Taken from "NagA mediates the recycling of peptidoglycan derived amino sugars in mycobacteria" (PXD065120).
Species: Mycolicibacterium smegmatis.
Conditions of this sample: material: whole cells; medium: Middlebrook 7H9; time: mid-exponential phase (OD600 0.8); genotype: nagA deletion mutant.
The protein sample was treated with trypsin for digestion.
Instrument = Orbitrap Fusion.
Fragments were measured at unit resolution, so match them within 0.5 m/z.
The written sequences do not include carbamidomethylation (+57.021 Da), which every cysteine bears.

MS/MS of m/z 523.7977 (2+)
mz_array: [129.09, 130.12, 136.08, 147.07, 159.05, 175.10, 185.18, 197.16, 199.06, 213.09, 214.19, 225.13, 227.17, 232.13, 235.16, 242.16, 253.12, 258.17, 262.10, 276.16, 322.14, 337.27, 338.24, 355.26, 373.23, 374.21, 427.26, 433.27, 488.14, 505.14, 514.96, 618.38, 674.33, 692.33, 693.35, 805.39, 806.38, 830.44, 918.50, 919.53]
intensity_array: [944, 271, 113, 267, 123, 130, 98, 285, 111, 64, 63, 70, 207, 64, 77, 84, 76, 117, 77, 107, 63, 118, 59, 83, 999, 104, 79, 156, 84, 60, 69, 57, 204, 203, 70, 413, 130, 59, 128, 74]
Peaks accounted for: y1 (147.07), y2 (276.16), y3 (373.23), y4 (488.14), y6 (692.33), y7 (805.39), y8 (918.50), b2 (242.16), b3 (355.26), b6 (674.33), y1-18 (129.09), y2-18 (258.17), y5-17 (618.38), b2-17 (225.13), b3-18 (337.27), prec-18^2+ (514.96), y3 13C (374.21), y6 13C (693.35), y7 13C (806.38), y8 13C (919.53)
Candidate: KILGFDPEK 99%
Error: +0.0 ppm | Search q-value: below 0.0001